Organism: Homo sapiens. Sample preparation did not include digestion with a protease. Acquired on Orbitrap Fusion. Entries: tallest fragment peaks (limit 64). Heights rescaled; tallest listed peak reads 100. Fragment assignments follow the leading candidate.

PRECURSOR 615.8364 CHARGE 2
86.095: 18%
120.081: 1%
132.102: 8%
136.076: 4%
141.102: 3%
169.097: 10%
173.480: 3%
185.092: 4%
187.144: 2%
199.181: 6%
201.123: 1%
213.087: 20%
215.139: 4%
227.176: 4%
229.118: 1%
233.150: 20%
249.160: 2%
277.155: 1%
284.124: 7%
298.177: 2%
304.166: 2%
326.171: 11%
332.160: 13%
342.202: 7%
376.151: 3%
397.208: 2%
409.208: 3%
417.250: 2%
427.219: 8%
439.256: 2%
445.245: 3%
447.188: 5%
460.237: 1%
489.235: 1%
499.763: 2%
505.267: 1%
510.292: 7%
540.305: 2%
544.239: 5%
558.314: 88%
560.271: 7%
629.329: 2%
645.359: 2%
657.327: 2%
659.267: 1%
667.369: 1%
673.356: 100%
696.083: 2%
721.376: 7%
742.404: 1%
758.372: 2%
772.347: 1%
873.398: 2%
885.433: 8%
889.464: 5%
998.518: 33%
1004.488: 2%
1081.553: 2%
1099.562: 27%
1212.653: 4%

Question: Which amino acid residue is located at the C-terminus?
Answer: L/I = leucine or isoleucine.

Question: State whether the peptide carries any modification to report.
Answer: No, none.

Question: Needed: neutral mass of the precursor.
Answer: (m/z − 1.00728) × 2 = 1229.658 Da.

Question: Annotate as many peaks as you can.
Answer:
  132.10 y1 +L
  233.15 y2 +T
  558.31 y5 +PDI
  721.38 y6 +Y
  889.46 y8 +PA
  1004.49 y9 +D
  227.18 b2 +IL
  342.20 b3 +D
  439.26 b4 +P
  510.29 b5 +A
  673.36 b6 +Y
  885.43 b8 +PD
  998.52 b9 +I
  1099.56 b10 +T
  215.14 y2-H2O
  540.31 y5-H2O
  1081.55 b10-H2O
  199.18 a2
  645.36 a6
  141.10 int(PA-CO)
  169.10 int(PA)
  185.09 int(DP-CO)
  201.12 int(LD-CO)
  213.09 int(DP)
  229.12 int(LD)
  284.12 int(DPA)
  326.17 int(LDP)
  332.16 int(PAY)
  376.15 int(YPD)
  397.21 int(LDPA)
  427.22 int(PDIT)
  447.19 int(DPAY)
  489.24 int(YPDI)
  544.24 int(PAYPD)
  657.33 int(PAYPDI)
  86.10 L/I immonium
  136.08 Y immonium

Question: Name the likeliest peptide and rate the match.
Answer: ILDPAYPDITL
Conf.: firm, 99%

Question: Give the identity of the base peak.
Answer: At m/z 673.356: b6, corresponding to the first 6 residues (ILDPAY), charge 1+.

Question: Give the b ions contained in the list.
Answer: b2, b3, b4, b5, b6, b8, b9 and b10.